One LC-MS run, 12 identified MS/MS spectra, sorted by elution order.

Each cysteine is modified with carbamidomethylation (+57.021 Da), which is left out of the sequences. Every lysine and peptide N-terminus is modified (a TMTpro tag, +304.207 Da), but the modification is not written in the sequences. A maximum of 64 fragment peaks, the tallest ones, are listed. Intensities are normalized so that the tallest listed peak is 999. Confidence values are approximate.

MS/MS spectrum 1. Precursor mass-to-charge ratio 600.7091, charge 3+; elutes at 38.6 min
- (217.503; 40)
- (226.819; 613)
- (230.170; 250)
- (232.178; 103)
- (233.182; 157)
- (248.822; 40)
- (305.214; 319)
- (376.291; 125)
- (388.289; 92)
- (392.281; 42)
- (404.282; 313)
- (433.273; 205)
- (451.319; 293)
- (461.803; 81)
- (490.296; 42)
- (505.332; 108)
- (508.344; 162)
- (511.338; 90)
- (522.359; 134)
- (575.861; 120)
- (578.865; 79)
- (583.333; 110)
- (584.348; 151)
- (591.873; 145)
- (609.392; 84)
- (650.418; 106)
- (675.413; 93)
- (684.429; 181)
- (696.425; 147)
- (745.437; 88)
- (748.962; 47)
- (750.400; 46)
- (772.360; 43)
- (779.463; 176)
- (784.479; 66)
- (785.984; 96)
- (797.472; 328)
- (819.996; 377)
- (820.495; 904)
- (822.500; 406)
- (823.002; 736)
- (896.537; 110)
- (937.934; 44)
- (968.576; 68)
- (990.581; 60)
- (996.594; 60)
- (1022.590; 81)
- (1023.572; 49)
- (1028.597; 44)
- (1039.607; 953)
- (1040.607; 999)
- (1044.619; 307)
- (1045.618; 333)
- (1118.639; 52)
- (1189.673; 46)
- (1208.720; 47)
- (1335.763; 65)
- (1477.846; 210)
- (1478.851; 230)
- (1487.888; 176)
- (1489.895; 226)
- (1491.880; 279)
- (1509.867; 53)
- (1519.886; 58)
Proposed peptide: QGKVEQAK (confidence 90%)
Assigned peaks: 305.214 [whole tag], 451.319 [y1], 433.273 [b1], 684.429 [y7²⁺], 779.463 [y4], 522.359 [y2], 575.861 [b5²⁺], 505.332 [y2-NH3], 650.418 [y3], 675.413 [b7²⁺], 511.338 [b4²⁺], 461.803 [b3²⁺], 490.296 [b2]

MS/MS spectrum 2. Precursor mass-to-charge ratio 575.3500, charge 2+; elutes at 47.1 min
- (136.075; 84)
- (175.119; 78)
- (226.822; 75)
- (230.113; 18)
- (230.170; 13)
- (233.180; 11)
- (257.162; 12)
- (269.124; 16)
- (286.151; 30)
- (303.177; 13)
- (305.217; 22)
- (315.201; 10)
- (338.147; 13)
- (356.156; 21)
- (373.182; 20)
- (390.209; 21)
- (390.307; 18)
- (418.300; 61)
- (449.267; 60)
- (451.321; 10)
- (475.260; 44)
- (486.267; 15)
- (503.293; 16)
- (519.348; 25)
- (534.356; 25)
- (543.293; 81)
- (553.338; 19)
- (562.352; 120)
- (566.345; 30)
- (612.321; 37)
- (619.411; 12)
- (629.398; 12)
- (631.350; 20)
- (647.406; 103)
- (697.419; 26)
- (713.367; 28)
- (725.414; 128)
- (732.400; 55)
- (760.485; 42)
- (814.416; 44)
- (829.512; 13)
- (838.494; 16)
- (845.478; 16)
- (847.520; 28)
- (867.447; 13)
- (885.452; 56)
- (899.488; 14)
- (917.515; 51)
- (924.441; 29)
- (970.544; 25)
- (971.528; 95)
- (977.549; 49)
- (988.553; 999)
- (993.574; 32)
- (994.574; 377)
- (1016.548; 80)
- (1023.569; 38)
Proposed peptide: ITQLSQR (confidence 99%)
Assigned peaks: 647.406 [b3], 175.119 [y1], 418.300 [b1], 732.400 [y6], 760.485 [b4], 286.151 [y2-NH3], 566.345 [precursor-H2O²⁺], 847.520 [b5], 519.348 [b2], 305.217 [whole tag], 390.209 [y3], 373.182 [y3-NH3], 631.350 [y5], 390.307 [a1], 503.293 [y4], 486.267 [y4-NH3], 303.177 [y2], 829.512 [b5-H2O], 619.411 [a3], 629.398 [b3-H2O]
Probable co-eluting peptide: GSLYIATTHTQAR [z=3] - 449.267 [b2], 475.260 [y4], 562.352 [b3], 612.321 [y5], 713.367 [y6], 725.414 [b4], 814.416 [y7], 838.494 [b5], 885.452 [y8]

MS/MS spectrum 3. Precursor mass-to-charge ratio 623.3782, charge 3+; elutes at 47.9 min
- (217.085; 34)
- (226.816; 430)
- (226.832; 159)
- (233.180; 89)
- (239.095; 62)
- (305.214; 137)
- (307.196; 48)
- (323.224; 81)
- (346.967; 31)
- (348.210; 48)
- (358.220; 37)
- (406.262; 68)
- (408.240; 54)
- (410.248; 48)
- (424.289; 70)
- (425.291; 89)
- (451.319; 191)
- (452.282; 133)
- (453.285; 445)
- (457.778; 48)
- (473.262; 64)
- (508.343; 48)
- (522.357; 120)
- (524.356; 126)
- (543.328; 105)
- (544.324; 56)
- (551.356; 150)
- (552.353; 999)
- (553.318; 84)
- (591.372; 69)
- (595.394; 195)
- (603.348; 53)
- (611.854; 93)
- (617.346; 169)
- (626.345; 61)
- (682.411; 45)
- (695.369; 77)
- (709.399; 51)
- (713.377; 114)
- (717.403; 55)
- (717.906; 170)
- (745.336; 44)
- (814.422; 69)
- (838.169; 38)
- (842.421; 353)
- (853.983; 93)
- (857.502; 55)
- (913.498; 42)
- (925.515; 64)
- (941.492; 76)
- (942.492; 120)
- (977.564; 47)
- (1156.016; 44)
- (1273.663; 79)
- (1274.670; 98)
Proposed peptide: RGGSTITQQLAK (confidence 90%)
Assigned peaks: 451.319 [y1], 617.346 [b9²⁺], 305.214 [whole tag], 522.357 [y2], 553.318 [b8²⁺], 709.399 [b11²⁺], 977.564 [b7]

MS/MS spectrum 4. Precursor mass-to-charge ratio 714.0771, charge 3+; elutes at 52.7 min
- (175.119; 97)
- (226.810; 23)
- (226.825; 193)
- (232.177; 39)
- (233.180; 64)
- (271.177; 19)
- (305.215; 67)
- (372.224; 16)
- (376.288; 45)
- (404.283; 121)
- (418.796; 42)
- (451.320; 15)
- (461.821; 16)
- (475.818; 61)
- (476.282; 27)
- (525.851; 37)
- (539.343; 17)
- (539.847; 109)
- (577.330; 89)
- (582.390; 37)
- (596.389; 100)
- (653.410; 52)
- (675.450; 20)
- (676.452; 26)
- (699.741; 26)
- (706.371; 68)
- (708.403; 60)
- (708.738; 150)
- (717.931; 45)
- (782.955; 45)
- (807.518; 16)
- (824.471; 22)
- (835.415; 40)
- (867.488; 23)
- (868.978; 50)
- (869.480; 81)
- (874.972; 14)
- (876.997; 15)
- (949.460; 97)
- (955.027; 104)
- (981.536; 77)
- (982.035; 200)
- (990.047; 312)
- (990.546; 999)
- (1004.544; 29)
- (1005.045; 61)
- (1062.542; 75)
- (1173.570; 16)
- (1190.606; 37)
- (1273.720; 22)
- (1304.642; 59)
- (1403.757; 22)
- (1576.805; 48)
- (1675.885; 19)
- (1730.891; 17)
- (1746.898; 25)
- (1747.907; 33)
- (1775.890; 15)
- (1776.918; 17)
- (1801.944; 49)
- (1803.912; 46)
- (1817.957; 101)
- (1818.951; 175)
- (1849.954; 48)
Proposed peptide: VKNQLNEETSTLR (confidence 99%)
Assigned peaks: 708.738 [precursor-NH3³⁺+i], 404.283 [b1], 539.847 [b4²⁺], 596.389 [b5²⁺], 949.460 [y8], 175.119 [y1], 577.330 [y5], 869.480 [y12²⁺+i], 1062.542 [y9], 706.371 [y6], 305.215 [whole tag], 475.818 [b3²⁺], 708.403 [precursor-NH3³⁺], 1304.642 [y11], 653.410 [b6²⁺], 868.978 [y12²⁺], 376.288 [a1], 717.931 [b7²⁺], 418.796 [b2²⁺], 835.415 [y7], 1190.606 [y10], 476.282 [y4], 867.488 [b10-H2O²⁺], 271.177 [y2-NH3], 1173.570 [y10-NH3], 372.224 [y3-NH3]

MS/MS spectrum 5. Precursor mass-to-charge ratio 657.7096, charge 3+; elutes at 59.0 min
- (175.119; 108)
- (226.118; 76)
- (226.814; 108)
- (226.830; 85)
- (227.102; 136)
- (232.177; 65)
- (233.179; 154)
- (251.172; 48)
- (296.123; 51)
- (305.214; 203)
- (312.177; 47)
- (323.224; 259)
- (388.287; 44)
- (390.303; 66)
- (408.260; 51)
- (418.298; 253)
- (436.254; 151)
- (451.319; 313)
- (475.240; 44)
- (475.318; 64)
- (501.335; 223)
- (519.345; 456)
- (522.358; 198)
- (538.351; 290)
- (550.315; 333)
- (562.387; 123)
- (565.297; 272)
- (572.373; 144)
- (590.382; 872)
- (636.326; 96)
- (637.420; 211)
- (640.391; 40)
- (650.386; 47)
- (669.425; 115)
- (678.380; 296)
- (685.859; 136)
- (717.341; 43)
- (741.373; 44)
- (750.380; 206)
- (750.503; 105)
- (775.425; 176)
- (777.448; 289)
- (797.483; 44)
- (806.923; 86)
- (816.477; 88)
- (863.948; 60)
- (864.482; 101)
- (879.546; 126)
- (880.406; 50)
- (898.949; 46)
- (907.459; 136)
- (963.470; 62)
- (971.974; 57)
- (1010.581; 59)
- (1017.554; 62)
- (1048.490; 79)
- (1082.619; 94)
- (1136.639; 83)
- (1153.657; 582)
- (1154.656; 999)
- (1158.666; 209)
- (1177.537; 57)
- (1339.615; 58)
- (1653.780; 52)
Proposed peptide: SSAPQLTNAQFAK (confidence 90%)
Assigned peaks: 550.315 [b3], 451.319 [y1], 305.214 [whole tag], 522.358 [y2], 775.425 [b5], 669.425 [y3], 797.483 [y4]

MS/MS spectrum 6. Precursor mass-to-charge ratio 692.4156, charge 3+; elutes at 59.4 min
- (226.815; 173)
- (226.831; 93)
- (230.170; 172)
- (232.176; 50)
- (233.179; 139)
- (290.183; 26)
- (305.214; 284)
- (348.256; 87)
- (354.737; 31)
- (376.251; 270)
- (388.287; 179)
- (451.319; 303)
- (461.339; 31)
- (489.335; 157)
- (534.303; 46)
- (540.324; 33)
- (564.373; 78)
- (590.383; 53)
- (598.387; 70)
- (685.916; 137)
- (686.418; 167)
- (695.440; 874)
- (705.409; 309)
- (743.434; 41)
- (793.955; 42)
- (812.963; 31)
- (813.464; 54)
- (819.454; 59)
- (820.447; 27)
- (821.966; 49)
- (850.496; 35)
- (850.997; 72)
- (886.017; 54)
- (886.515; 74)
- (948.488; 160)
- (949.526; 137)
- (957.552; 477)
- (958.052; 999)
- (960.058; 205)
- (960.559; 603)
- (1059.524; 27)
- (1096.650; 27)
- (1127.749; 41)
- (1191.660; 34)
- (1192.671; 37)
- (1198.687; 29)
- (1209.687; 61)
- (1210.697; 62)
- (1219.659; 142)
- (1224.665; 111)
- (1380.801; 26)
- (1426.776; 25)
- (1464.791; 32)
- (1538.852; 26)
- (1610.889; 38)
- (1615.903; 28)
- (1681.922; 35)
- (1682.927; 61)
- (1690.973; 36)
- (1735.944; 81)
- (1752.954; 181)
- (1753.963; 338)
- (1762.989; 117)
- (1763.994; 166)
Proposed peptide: ALTDNEKPFK (confidence 99%)
Assigned peaks: 695.440 [y3], 705.409 [b4], 451.319 [y1], 305.214 [whole tag], 376.251 [b1], 686.418 [precursor-H2O³⁺], 948.488 [b6], 489.335 [b2], 685.916 [y6²⁺], 348.256 [a1], 564.373 [y4²⁺], 598.387 [y2], 819.454 [b5], 813.464 [b9²⁺+i], 590.383 [b3], 793.955 [y8²⁺], 1127.749 [y4], 743.434 [y7²⁺], 850.496 [y9²⁺], 812.963 [b9²⁺], 461.339 [a2], 1380.801 [b7]

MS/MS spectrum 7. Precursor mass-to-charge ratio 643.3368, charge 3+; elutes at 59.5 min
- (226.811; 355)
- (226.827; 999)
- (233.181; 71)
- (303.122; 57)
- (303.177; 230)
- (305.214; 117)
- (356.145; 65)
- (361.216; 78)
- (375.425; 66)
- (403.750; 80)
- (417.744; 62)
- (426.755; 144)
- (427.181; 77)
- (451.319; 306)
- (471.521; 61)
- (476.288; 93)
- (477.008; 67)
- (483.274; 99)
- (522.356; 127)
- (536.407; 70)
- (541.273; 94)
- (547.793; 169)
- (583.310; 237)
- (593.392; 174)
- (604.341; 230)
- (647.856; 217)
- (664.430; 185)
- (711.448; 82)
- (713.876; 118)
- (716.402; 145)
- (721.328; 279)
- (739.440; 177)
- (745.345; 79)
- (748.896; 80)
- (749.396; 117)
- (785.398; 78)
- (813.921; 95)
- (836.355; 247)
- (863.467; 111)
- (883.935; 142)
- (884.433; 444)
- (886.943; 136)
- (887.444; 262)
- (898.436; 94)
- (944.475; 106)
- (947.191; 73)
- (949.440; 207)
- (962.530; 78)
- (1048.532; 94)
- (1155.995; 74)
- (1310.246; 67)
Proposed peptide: RTGNFVIDSMAEQR (confidence 90%)
Assigned peaks: 721.328 [y6], 836.355 [y7], 604.341 [b8²⁺], 303.177 [y2], 647.856 [b9²⁺], 949.440 [y8], 716.402 [b4-NH3], 305.214 [whole tag], 749.396 [b11²⁺+i], 863.467 [b5-NH3], 748.896 [b11²⁺], 962.530 [b6-NH3]

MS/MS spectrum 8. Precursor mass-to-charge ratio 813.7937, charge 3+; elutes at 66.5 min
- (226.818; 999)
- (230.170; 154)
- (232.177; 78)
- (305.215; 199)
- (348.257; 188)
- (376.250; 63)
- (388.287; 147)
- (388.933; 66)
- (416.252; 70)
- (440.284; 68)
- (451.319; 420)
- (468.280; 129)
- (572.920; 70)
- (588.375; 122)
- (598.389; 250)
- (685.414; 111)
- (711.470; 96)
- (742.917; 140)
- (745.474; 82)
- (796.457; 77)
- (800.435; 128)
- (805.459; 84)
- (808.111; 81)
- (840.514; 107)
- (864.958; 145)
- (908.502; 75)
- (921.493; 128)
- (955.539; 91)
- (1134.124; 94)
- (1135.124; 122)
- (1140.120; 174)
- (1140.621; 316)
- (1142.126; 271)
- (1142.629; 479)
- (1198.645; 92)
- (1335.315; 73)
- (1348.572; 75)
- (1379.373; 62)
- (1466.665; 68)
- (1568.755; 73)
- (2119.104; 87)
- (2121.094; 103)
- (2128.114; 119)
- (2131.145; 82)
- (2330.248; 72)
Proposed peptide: YLNNKQDDEIFK (confidence 99%)
Assigned peaks: 451.319 [y1], 598.389 [y2], 305.215 [whole tag], 864.958 [b9²⁺], 742.917 [b7²⁺], 468.280 [b1], 800.435 [b8²⁺], 921.493 [b10²⁺], 685.414 [b6²⁺], 840.514 [y4], 711.470 [y3], 1198.645 [y7], 955.539 [y5], 808.111 [precursor-NH3³⁺], 440.284 [a1]

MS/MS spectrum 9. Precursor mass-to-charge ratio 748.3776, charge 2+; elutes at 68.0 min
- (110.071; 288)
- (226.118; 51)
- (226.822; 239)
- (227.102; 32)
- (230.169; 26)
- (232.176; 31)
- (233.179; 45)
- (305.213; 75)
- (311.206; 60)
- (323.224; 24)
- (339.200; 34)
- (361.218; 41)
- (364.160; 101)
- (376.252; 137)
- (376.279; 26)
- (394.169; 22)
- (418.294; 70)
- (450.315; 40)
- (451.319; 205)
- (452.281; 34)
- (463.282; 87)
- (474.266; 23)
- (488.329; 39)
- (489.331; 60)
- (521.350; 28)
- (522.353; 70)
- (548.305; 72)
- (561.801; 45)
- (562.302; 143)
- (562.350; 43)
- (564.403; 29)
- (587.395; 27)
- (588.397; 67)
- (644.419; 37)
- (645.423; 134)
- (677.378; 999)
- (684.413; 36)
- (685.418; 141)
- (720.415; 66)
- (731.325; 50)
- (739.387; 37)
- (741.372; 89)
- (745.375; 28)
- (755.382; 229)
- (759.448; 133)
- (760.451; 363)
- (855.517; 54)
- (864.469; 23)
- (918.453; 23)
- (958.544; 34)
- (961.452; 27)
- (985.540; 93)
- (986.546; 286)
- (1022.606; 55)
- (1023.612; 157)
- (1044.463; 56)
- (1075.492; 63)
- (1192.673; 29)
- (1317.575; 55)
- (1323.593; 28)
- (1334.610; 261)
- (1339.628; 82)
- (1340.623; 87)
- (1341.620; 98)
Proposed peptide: FSSDYGNVFR (confidence 90%)
Assigned peaks: 755.382 [y6], 741.372 [b4], 305.213 [whole tag], 1075.492 [b7], 1044.463 [y9], 452.281 [b1], 961.452 [b6]
Probable co-eluting peptide: LAVGDPEHVPAGIYAK [z=3] - 451.319 [y1], 489.331 [b2], 522.353 [y2], 588.397 [b3], 645.423 [b4], 685.418 [y3], 760.451 [b5], 855.517 [y5], 986.546 [b7], 1023.612 [y7]

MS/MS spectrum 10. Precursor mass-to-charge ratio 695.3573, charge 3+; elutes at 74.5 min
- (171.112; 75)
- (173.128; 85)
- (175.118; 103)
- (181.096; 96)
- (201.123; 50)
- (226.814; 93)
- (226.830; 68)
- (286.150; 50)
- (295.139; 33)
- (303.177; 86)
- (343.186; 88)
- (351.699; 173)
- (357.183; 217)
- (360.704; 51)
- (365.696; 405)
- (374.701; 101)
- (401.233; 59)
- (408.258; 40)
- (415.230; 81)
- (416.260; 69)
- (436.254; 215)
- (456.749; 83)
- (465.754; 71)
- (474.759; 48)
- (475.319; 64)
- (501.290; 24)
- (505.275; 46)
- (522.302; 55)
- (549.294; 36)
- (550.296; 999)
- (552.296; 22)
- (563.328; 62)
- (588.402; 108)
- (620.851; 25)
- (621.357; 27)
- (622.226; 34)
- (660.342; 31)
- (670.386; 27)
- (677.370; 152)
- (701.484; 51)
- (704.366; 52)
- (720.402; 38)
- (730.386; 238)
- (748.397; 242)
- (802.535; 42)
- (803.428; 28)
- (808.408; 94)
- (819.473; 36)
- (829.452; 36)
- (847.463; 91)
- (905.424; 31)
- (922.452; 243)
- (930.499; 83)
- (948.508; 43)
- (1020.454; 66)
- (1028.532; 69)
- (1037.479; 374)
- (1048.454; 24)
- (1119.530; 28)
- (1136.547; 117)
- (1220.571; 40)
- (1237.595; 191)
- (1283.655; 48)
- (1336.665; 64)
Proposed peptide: MNPTVTVDNMNFIQR (confidence 99%)
Assigned peaks: 550.296 [b2], 1037.479 [y8], 922.452 [y7], 748.397 [b4], 730.386 [b4-H2O], 436.254 [b1], 1237.595 [y10], 677.370 [y5], 1136.547 [y9], 175.118 [y1], 808.408 [y6], 847.463 [b5], 303.177 [y2], 173.128 [int. TV-CO], 930.499 [b6-H2O], 416.260 [y3], 1020.454 [y8-NH3], 1336.665 [y11], 563.328 [y4], 522.302 [a2], 286.150 [y2-NH3], 201.123 [int. TV], 948.508 [b6], 1220.571 [y10-NH3], 408.258 [a1], 720.402 [a4], 819.473 [a5], 829.452 [b5-H2O], 905.424 [y7-NH3], 660.342 [y5-NH3], 1119.530 [y9-NH3]
Probable co-eluting peptide: AVLITPASPQELETGVR [z=3] - 475.319 [b2], 588.402 [b3], 701.484 [b4], 802.535 [b5], 1028.532 [y9], 1283.655 [y12]

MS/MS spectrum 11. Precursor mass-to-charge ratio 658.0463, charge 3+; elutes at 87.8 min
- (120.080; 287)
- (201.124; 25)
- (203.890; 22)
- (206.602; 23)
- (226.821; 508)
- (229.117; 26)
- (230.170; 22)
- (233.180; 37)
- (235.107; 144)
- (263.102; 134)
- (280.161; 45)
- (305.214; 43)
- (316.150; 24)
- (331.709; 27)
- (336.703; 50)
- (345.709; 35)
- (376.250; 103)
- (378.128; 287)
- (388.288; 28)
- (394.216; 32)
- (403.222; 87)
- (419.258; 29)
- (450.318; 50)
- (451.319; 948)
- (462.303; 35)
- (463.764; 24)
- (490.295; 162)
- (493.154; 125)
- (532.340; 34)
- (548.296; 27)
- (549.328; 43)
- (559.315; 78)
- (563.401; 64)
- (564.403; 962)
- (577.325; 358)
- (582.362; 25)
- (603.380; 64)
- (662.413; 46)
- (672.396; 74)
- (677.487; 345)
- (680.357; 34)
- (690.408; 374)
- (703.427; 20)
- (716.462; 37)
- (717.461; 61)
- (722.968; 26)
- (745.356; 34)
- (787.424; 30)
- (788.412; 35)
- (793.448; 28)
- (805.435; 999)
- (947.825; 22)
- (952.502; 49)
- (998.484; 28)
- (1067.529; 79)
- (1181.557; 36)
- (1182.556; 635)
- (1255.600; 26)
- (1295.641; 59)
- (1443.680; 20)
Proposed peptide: ANSLDFDDLLLK (confidence 99%)
Assigned peaks: 805.435 [b5], 564.403 [y2], 451.319 [y1], 1182.556 [b8], 690.408 [b4], 577.325 [b3], 677.487 [y3], 378.128 [int. DFD], 120.080 [imm F], 490.295 [b2], 235.107 [int. DF-CO], 263.102 [int. DF], 493.154 [int. DFDD], 376.250 [b1], 1067.529 [b7], 559.315 [b3-H2O], 672.396 [b4-H2O], 1295.641 [b9], 952.502 [b6], 662.413 [a4], 305.214 [whole tag], 549.328 [a3], 462.303 [a2], 788.412 [b5-NH3], 787.424 [b5-H2O], 229.117 [int. LD], 201.124 [int. SL], 316.150 [int. SLD]

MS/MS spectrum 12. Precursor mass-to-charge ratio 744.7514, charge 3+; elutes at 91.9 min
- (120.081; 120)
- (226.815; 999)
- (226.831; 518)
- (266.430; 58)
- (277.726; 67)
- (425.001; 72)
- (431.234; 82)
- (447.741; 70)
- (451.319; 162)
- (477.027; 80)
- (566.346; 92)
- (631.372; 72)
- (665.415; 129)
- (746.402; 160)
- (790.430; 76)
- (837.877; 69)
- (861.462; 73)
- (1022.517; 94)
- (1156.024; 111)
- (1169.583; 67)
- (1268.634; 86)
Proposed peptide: GTPADFEFVVSLVDK (confidence 99%)
Assigned peaks: 451.319 [y1], 746.402 [b5], 665.415 [y3], 120.081 [imm F], 1022.517 [b7], 566.346 [y2], 1268.634 [b9], 631.372 [b4], 1169.583 [b8]

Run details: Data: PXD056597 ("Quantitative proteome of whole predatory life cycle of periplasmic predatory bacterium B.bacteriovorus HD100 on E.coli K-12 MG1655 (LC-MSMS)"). The sample derives from Bdellovibrio bacteriovorus HD100. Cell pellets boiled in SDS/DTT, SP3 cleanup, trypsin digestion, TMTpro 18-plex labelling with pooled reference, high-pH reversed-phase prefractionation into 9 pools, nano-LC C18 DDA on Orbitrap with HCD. Recorded for this sample: strain: HD100 and K-12 MG1655; material: cell pellet; genotype: wild type; medium: Ca/HEPES buffer. Proteins were proteolysed with trypsin. Mass spectrometer: Orbitrap Fusion Lumos.